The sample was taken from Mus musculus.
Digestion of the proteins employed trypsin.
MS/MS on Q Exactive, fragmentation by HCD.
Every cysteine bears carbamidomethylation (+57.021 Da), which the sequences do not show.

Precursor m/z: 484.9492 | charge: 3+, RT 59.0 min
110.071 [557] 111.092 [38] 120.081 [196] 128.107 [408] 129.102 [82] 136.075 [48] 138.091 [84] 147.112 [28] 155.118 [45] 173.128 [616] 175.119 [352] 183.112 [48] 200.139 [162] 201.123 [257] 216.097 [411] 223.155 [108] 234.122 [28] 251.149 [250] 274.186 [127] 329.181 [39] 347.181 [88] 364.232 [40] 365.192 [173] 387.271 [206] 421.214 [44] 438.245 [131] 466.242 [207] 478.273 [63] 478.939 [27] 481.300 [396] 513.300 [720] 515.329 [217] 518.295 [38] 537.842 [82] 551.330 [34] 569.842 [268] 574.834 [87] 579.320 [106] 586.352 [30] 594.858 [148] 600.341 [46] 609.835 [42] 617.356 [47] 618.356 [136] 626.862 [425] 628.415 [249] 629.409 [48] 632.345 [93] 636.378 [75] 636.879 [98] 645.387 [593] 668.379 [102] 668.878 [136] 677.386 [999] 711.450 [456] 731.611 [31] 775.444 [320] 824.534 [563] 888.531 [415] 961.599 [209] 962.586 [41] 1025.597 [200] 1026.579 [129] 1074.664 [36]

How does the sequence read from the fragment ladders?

Neutral mass 1451.826 Da (precursor m/z 484.9492, 3+).

The y ions, taken from the C-terminus, build up from water plus a proton (19.018):
y1 175.119: +156.101 = R
y2 274.186: +99.067 = V
y3 387.271: +113.085 = L/I
y4 515.329: +128.058 = Q
y5 628.415: +113.086 = L/I
y6 775.444: +147.029 = M(+15.99)
y7 888.531: +113.087 = L/I
y8 1025.597: +137.066 = H
Between the last y ion and the whole peptide (MH+): 427.24 = a gap of unknown composition

That gives (427.24 Da)HLM[+15.9949]LQLVR; these steps do not settle the rest. Any L could be I.

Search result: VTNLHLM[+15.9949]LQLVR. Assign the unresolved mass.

427.24 Da is VTNL, whose residues add up to 427.243.
Total: 1451.828 Da calculated, 1451.826 Da from the precursor.

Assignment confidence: secure, 99%
What each peak is:
175.119 → y1+
274.186 → y2+
387.271 → y3+
515.329 → y4+
628.415 → y5+
775.444 → y6+
888.531 → y7+
1025.597 → y8+
513.300 → y8++
569.842 → y9++
626.862 → y10++
677.386 → y11++
201.123 → b2+
711.450 → y6-CH4SO+
824.534 → y7-CH4SO+
961.599 → y8-CH4SO+
481.300 → y8-CH4SO++
537.842 → y9-CH4SO++
618.356 → y10-NH3++
645.387 → y11-CH4SO++
668.379 → y11-H2O++
668.878 → y11-NH3++
183.112 → b2-H2O+
173.128 → a2+
216.097 → int(TN)
223.155 → int(LH-CO)
251.149 → int(LH)
329.181 → int(TNL)
364.232 → int(LHL)
365.192 → int(NLH)
466.242 → int(TNLH)
478.273 → int(NLHL)
110.071 → immonium H